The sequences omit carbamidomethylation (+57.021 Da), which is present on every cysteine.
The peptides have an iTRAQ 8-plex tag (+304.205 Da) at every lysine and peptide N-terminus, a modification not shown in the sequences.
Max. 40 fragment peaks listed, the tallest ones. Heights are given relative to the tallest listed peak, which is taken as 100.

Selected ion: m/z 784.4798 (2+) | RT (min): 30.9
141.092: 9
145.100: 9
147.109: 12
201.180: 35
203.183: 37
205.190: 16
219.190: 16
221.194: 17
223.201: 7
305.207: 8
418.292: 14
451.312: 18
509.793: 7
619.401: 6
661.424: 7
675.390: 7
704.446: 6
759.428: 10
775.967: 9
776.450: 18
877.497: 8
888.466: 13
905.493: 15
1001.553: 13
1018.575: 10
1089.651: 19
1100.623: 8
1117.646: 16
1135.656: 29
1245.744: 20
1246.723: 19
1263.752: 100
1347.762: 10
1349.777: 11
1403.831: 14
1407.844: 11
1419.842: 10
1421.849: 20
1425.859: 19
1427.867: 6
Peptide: LSRDELVK - 0.99
Mods: only the fixed ones; Elemental formula: C55[13C]14H122N18[15N]2O20; Monoisotopic mass: 1566.9555 Da; Explained intensity: 29%; Cleavages seen: 6 of 7; Precursor neutral mass: 1566.945 Da; Order taken from the database: S2-R3
Assignments:
451.312 y1 +K
418.292 b1 +L
661.424 b3 +SR
776.450 b4 +D
905.493 b5 +E
1018.575 b6 +L
509.793 b6^2
1117.646 b7 +V
759.428 b4-NH3
888.466 b5-NH3
1001.553 b6-NH3
1100.623 b7-NH3
877.497 a5
1089.651 a7
775.967 precursor-NH3^2

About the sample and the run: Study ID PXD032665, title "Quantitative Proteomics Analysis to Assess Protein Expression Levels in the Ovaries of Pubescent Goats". Sample from Capra hircus. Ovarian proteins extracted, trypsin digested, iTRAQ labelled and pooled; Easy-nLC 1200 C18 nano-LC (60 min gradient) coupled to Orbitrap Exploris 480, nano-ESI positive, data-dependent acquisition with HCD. enzyme=trypsin.